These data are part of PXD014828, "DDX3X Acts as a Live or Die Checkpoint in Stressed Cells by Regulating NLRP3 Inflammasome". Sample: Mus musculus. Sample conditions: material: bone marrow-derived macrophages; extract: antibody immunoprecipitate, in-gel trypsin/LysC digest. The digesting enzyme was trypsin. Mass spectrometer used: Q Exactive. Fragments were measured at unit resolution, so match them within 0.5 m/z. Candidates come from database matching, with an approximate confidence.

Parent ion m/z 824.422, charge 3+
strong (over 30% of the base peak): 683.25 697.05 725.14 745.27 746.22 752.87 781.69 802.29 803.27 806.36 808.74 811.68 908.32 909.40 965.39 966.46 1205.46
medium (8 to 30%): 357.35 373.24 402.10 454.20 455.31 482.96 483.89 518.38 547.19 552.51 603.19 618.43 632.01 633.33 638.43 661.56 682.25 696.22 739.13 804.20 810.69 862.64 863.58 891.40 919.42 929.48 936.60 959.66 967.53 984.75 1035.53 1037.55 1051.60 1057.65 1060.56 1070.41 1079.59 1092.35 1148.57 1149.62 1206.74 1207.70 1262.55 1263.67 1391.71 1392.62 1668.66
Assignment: [+57.0215]-EYQELM[+15.9949]NVKLALDVEIATYR
Confidence in the match: tentative, 45%
Runners-up: EYQE[+57.0215]LM[+15.9949]NVKLALDVEIATYR (speculative, 15%); E[+57.0215]YQELM[+15.9949]NVKLALDVEIATYR (speculative, 15%)
Peak assignments under the best match: y8^2+ (483.89), b10^2+ (661.56), b11^2+ (697.05), y13^2+ (746.22), y8 (966.46), y8 isotope (967.53), y9 (1079.59), y12 (1391.71)